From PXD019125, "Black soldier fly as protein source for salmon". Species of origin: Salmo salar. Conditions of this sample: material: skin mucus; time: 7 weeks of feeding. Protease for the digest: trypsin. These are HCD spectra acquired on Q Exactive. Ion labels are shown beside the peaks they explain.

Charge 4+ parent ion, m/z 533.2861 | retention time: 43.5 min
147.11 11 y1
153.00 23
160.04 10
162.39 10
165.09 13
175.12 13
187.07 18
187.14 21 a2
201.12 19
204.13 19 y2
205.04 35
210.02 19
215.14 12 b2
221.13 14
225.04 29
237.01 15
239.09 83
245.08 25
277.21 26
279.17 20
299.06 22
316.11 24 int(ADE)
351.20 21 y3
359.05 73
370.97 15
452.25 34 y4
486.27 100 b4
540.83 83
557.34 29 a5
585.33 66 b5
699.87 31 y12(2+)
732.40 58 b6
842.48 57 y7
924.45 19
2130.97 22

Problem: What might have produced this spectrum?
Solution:
#1 TIRDVFADELQYKVTFGK (99%)